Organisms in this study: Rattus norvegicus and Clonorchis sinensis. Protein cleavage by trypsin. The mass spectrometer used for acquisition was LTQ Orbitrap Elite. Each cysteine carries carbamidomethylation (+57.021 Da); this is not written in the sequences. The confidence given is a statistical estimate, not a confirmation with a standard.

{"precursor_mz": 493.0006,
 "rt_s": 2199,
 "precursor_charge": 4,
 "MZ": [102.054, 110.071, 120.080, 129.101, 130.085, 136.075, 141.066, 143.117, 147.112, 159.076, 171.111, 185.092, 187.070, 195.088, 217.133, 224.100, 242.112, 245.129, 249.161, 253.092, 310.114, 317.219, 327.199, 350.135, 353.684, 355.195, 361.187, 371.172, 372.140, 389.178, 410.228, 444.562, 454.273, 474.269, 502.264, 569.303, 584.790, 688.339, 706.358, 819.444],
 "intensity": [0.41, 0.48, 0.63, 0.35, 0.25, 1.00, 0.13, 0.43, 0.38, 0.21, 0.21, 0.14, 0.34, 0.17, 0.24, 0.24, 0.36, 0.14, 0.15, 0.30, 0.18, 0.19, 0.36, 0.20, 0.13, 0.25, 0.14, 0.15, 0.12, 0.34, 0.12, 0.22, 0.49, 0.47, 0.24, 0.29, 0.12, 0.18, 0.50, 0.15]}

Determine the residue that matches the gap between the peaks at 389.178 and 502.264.
Taking the difference yields 113.086, in agreement with leucine or isoleucine (L/I), residue mass 113.084.

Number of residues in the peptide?
A total of 18 residues.

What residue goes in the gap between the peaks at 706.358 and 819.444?
The match is leucine or isoleucine (L/I): gap 113.086, residue mass 113.084.

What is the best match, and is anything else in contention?
1. FPSGIEGLGEYIHDHGLK (99%)

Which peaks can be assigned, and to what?
102.05 → immonium E
110.07 → immonium H
120.08 → immonium F
129.10 → y1-H2O
130.09 → y1-NH3
136.08 → immonium Y
143.12 → GI-CO internal
147.11 → y1
159.08 → EG-CO internal
171.11 → GI internal
185.09 → PS internal
187.07 → EG internal
195.09 → HG internal
217.13 → a2
224.10 → PSG-H2O internal
242.11 → PSG internal
245.13 → b2
253.09 → HD internal
310.11 → DHG internal
317.22 → y3
350.14 → GEY internal
353.68 → y6²⁺
355.20 → PSGI internal
361.19 → a4
371.17 → b4-H2O
389.18 → b4
410.23 → y7²⁺
454.27 → y4
474.27 → a5
502.26 → b5
569.30 → y5
584.79 → y10²⁺
688.34 → b7
706.36 → y6
819.44 → y7